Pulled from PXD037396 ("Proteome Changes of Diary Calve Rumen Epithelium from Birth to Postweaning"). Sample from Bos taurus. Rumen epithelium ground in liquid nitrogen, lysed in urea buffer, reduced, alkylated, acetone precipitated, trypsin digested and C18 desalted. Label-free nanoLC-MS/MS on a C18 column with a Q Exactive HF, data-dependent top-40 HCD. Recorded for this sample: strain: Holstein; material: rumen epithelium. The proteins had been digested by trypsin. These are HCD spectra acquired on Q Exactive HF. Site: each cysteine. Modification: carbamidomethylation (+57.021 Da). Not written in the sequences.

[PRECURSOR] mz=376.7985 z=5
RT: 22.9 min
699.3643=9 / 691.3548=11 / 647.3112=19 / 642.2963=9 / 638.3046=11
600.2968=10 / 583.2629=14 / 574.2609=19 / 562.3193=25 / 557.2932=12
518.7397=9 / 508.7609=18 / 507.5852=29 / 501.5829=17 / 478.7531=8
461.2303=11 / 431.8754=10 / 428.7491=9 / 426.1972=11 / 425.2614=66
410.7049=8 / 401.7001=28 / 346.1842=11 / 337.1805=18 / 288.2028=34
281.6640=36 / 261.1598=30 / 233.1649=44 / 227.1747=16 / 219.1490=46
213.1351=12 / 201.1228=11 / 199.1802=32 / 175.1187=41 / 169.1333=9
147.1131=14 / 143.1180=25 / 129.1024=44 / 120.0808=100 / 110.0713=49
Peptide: LFVGGIKEDTEEHHLR - weak; else IFVGGIKEDTEEHHLR - weak
Explained peaks, assuming the first: y1 (175.1187), y2 (288.2028), y3 (425.2614), y3++ (213.1351), y4 (562.3193), y4++ (281.6640), y5 (691.3548), y5++ (346.1842), y6++ (410.7049), y7++ (461.2303), y8++ (518.7397), y9++ (583.2629), y10++ (647.3112), y10+++ (431.8754), y13+++ (507.5852), b2 (261.1598), y5-H2O++ (337.1805), y6-H2O++ (401.7001), y9-H2O++ (574.2609), y10-H2O++ (638.3046), a2 (233.1649), imm H (110.0713), imm F (120.0808)